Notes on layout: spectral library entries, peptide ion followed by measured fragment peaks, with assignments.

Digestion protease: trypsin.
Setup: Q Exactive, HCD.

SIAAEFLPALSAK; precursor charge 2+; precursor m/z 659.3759
(110.0717,11%),
(115.0870,6%) = int. AA-CO,
(120.0810,20%) = imm(F),
(128.1070,5%),
(129.1023,16%) = y(1)-H2O,
(133.0608,9%),
(136.0759,15%),
(143.0815,13%) = int. AA,
(147.1137,6%) = y(1),
(159.0911,5%),
(169.0966,5%) = int. PA,
(173.1286,100%) = a(2),
(175.1190,4%),
(183.1129,4%) = b(2)-H2O,
(187.1440,6%),
(201.0878,7%) = int. AE,
(201.1235,59%) = b(2),
(212.1028,6%),
(229.1185,5%),
(272.1241,12%) = int. AAE,
(272.1606,38%) = b(3),
(282.1814,6%) = int. LPA,
(293.6830,4%) = y(6)^2,
(305.1832,15%) = y(3),
(325.1872,6%) = b(4)-H2O,
(343.1988,7%) = b(4),
(348.1545,5%) = int. AEF,
(369.2131,6%) = int. PALS,
(418.2651,6%) = y(4),
(422.2427,4%),
(454.2282,6%) = b(5)-H2O,
(568.3475,4%) = y(6)-H2O,
(586.3556,80%) = y(6),
(699.4348,17%) = y(7),
(846.5122,27%) = y(8),
(975.5452,15%) = y(9),
(1046.5889,15%) = y(10),
(1047.5795,8%),
(1117.6287,21%) = y(11),
(1118.6184,9%)
Match confidence: confident, 99%

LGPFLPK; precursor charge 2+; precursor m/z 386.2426
(110.6262,6%),
(120.0810,30%) = imm(F),
(127.0861,9%),
(129.1025,29%) = y(1)-H2O,
(130.0659,10%),
(130.0865,8%) = y(1)-NH3,
(132.1009,6%),
(143.1179,14%) = a(2),
(147.1127,15%) = y(1),
(159.1129,12%),
(167.0556,6%),
(169.1342,6%),
(170.0601,65%),
(171.1133,18%) = b(2),
(175.0968,9%),
(175.1185,10%),
(187.1086,6%),
(197.1287,5%),
(207.8566,19%),
(217.1339,17%) = int. PF-CO,
(225.0436,11%),
(226.1555,17%) = y(2)-H2O,
(233.1651,13%),
(239.0947,8%),
(241.1335,14%),
(244.1655,100%) = y(2),
(245.1281,30%) = int. PF,
(269.1284,10%),
(301.1886,62%) = y(5)^2,
(302.1505,26%) = int. GPF,
(357.2499,14%) = y(3),
(358.2119,15%) = int. PFL,
(368.0709,12%),
(415.2327,8%) = b(4),
(504.3184,14%) = y(4),
(566.3634,8%),
(601.3687,19%) = y(5),
(658.3960,36%) = y(6),
(753.4376,5%)
Match confidence: confident, 99%

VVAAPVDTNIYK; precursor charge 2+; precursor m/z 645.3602
(110.0716,7%),
(115.0870,4%),
(120.0811,5%),
(129.1025,12%) = y(1)-H2O,
(130.0864,4%) = y(1)-NH3,
(136.0760,10%) = imm(Y),
(143.1183,4%) = int. VA-CO,
(147.1129,7%) = y(1),
(169.1337,14%) = int. PV-CO,
(171.1136,9%) = int. VA,
(171.1493,100%) = a(2),
(197.1285,9%) = int. PV,
(199.1443,92%) = b(2),
(225.1603,7%),
(242.1501,13%) = int. VAA,
(270.1810,90%) = b(3),
(310.1775,10%) = y(2),
(312.1557,9%) = int. PVD,
(313.2237,9%) = a(4),
(329.1832,5%) = int. TNI,
(341.2171,9%) = b(4),
(413.2025,6%) = int. PVDT,
(444.2090,4%) = int. DTNI,
(475.2536,39%) = y(8)^2,
(509.2339,4%),
(510.2224,6%),
(527.2460,16%) = int. PVDTN,
(537.3037,6%) = y(4),
(612.3353,6%),
(623.3065,5%),
(638.3513,15%) = y(5),
(640.3295,18%) = int. PVDTNI,
(753.3800,21%) = y(6),
(782.4020,4%),
(803.3905,5%),
(852.4439,10%) = y(7),
(932.4718,5%) = y(8)-NH3,
(949.4998,82%) = y(8),
(1020.5339,11%) = y(9),
(1091.5737,37%) = y(10)
Match confidence: confident, 99%